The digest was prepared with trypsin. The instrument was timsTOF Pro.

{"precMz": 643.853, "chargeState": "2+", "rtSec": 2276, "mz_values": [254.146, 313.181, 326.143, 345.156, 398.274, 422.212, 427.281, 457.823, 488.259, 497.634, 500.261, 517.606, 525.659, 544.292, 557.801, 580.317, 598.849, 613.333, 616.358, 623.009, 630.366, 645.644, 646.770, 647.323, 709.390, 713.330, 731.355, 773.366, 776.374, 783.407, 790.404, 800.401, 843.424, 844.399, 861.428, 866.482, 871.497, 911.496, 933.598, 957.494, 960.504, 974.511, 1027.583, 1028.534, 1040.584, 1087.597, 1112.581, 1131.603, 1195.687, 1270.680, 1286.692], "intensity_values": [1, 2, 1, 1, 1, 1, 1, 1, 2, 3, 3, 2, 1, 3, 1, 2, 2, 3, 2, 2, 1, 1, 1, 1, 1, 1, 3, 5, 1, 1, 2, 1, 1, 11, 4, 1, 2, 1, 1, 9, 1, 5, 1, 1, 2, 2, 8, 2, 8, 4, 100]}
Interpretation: GAALIAC(cam)LRADR (prob. 99%)
Calculated mass: 1285.6925 Da
Bond coverage: 6 of 11
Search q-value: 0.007
Order not fixed by the main ion series: G1-A3, L8-D11
Marked peaks: b4 = 313.18, internal IAC(cam) = 345.16, y7-H2O 2+ = 422.21, y4-NH3 = 500.26, y9 2+ = 544.29, y5-NH3 = 613.33, y5 = 630.37, y6-NH3 = 773.37, y6 = 790.40, y7-H2O = 843.42, y7-NH3 = 844.40, y7 = 861.43, y8-NH3 = 957.49, y8 = 974.51, y9 = 1087.60, b11 = 1112.58, prec = 1286.69